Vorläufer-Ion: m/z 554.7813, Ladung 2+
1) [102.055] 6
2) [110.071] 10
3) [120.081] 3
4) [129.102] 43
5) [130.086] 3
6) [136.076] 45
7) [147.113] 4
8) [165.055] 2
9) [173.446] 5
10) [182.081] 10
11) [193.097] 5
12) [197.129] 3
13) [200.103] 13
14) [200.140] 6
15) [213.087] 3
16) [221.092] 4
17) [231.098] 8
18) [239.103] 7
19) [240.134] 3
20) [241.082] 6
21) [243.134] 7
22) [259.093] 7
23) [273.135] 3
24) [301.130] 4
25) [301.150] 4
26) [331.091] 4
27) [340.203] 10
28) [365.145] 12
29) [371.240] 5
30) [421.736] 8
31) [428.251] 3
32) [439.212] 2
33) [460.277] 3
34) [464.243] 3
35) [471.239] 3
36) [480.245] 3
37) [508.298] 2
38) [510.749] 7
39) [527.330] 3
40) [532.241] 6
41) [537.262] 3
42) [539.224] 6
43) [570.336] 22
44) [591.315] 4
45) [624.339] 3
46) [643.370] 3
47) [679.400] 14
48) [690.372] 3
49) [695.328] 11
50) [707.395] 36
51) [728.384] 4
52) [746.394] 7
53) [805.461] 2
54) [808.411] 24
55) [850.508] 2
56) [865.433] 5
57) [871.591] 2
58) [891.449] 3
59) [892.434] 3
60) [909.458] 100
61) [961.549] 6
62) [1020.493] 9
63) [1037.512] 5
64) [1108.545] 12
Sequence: AQTLRHYGY, 99%
Mods: none; Theoretical neutral mass: 1107.5461 Da; Share of listed intensity explained: 61%; Bonds covered: 8 of 8; From protein: Sorting nexin-17 (SNX17, Q15036); Position in protein: 263-271; Species: Homo sapiens; Observed mass: 1107.548 Da; Order taken from the database: none
Fragment assignments: 909.458 y7, 136.076 imm(Y), 707.395 b6, 808.411 y6, 570.336 b5, 679.400 a6, 200.103 b2, 695.328 y5, 110.071 imm(H), 182.081 y1, 1020.493 y8-NH3, 510.749 y8-NH3^2, 239.103 y2, 539.224 y4, 1037.512 y8, 371.240 TLR internal, 221.092 y2-H2O, 301.130 HY internal, 301.150 b3, 892.434 y7-NH3, 273.135 HY-CO internal, 891.449 y7-H2O, 464.243 b8^2, 690.372 b6-NH3, 508.298 TLRH internal

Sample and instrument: The material is from Homo sapiens. Protease digestion: not performed. The measurements were made on Orbitrap Fusion.